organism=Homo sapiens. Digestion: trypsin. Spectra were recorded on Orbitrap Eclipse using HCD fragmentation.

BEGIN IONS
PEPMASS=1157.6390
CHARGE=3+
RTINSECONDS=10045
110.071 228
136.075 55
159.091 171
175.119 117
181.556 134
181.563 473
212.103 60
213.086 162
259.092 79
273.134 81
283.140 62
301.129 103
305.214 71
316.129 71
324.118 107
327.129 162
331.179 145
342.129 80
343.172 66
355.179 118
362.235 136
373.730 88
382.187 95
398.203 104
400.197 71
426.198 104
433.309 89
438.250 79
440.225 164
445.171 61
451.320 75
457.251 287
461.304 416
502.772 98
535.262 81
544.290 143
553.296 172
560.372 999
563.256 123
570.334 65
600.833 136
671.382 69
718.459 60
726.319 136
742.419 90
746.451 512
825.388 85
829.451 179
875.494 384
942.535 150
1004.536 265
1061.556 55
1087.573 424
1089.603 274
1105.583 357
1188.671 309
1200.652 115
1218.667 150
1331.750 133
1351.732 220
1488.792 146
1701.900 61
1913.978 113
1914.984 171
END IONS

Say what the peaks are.
- y1 +R, 175.119
- y4 +PNA, 457.251
- y5 +I, 570.334
- y6 +T, 671.382
- y7 +A, 742.419
- y8 +S, 829.451
- y9 +L, 942.535
- y10 +F, 1089.603
- y11 +V, 1188.671
- y12 +Y, 1351.732
- y13 +H, 1488.792
- y15 +NV, 1701.900
- y17 +PD, 1913.978
- b1 +[TMTpro]-G, 362.235
- b2 +V, 461.304
- b3 +V, 560.372
- b4 +W, 746.451
- b5 +E, 875.494
- b6 +E, 1004.536
- b7 +T, 1105.583
- b8 +I, 1218.667
- b9 +I, 1331.750
- y3-NH3, 343.172
- y4-NH3, 440.225
- b7-H2O, 1087.573
- b8-H2O, 1200.652
- a2, 433.309
- a4, 718.459
- int. PN, 212.103
- int. PD, 213.086
- int. EE, 259.092
- int. HY-CO, 273.134
- int. PNA, 283.140
- int. HY, 301.129
- int. WE, 316.129
- int. PDN, 327.129
- int. VHY, 400.197
- int. PDNV, 426.198
- int. WEE, 445.171
- int. PDNVH, 563.256
- int. PDNVHY, 726.319
- immonium H, 110.071
- immonium Y, 136.075
- immonium W, 159.091
- whole tag, 305.214
- y17 isotope, 1914.984

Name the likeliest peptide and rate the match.
[TMTpro]-GVVWEETIILLPDNVHYVFLSATIPNAR (0.99)

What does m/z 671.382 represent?
m/z 671.382 = y6; the last 6 residues (TIPNAR), charge 1+.